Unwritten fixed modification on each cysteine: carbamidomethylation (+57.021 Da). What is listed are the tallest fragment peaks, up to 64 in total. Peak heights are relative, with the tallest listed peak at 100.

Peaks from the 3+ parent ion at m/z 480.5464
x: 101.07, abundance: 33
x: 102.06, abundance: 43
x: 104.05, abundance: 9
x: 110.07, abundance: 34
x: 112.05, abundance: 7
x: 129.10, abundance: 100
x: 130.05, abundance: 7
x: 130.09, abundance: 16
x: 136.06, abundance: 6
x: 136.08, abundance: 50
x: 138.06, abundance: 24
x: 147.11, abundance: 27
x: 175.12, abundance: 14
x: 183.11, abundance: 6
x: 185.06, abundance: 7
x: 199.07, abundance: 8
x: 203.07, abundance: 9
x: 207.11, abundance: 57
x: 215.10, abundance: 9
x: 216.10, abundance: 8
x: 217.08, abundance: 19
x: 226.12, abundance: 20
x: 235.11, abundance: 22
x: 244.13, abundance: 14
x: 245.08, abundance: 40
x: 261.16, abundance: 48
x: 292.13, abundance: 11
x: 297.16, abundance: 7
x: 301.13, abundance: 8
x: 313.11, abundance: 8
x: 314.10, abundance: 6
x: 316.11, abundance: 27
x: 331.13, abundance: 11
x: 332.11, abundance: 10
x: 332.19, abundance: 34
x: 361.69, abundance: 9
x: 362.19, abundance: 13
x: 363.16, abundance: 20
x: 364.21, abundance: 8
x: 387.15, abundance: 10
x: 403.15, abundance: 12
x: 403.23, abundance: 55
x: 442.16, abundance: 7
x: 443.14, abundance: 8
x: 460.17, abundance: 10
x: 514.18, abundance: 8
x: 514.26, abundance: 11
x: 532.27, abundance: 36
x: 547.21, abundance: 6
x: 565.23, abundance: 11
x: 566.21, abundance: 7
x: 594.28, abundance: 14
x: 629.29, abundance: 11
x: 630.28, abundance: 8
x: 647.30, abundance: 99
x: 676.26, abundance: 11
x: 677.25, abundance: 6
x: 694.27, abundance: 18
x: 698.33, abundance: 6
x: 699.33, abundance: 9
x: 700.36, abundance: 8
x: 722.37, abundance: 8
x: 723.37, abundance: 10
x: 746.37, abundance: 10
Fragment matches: y1 (147.11) | y2 (261.16) | y3 (332.19) | y4 (403.23) | y5 (532.27) | y6 (647.30) | y7 (746.37) | b2 (235.11) | b3 (363.16) | b5 (565.23) | b6 (694.27) | y1-H2O (129.10) | y1-NH3 (130.09) | y2-NH3 (244.13) | y5-H2O (514.26) | y6-H2O (629.29) | y6-NH3 (630.28) | b5-H2O (547.21) | b6-H2O (676.26) | b6-NH3 (677.25) | a2 (207.11) | internal-SD-H2O (185.06) | internal-SD (203.07) | internal-VD (215.10) | internal-QS (216.10) | internal-DE-CO (217.08) | internal-DE (245.08) | internal-YQ (292.13) | internal-QSD-H2O (313.11) | internal-SDE-H2O (314.10) | internal-DEA (316.11) | internal-QSD (331.13) | internal-SDE (332.11) | internal-DEAA (387.15) | internal-QSDE (460.17) | immonium Q (101.07) | immonium E (102.06) | immonium Y (136.08)
Rank 1: AYQSDEVDEAANK
Conf.: confident
Chemical formula: C59H90N16O26 | Calculated mass: 1438.6212 Da | Cleavages seen: 10 of 12 | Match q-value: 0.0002 | Protein's organism: Photorhabdus laumondii | Measured neutral mass: 1438.617 Da | Order taken from the database: A1-Y2, S4-D5

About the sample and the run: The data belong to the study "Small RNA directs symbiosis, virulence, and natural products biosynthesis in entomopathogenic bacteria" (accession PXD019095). Material from Photorhabdus laumondii was analysed. For digestion, trypsin was used. What were the spectra measured on? Q Exactive.